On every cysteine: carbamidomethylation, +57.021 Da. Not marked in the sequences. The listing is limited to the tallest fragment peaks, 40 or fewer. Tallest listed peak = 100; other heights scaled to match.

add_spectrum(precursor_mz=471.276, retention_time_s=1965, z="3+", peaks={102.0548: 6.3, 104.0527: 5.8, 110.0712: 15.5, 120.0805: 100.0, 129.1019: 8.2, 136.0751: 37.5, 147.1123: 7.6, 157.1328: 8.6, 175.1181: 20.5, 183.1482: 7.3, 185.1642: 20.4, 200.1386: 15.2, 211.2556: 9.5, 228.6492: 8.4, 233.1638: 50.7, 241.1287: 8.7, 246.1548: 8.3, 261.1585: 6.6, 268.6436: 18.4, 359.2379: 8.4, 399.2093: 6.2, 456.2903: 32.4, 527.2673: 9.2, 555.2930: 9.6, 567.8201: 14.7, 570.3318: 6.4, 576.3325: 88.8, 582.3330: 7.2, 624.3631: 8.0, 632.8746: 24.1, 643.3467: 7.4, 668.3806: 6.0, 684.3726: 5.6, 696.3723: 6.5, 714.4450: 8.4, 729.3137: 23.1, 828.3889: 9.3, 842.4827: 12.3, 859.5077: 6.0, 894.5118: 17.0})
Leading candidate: FITRPINNPIAR
Conf.: secure, 99%
Modifications: none | Chemical formula: C64H106N20O16 | Calculated mass: 1410.8096 Da | Cleavages seen: 9 of 11
Labelled peaks: 120.0805 -> imm F | 576.3325 -> y10²⁺ | 233.1638 -> a2 | 456.2903 -> y4 | 632.8746 -> y11²⁺ | 175.1181 -> y1 | 894.5118 -> y8 | 567.8201 -> y10-NH3²⁺ | 842.4827 -> b7 | 228.6492 -> y4²⁺ | 359.2379 -> y3 | 246.1548 -> y2 | 624.3631 -> y11-NH3²⁺ | 261.1585 -> b2 | 570.3318 -> y5 | 684.3726 -> y6

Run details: Taxonomy: Actinia fragacea. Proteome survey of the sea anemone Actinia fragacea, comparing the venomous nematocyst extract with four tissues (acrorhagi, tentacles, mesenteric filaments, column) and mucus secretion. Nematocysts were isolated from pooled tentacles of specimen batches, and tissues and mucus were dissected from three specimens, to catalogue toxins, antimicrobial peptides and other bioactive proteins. The digest was prepared with trypsin. Fragmentation by HCD; spectra measured on Q Exactive HF.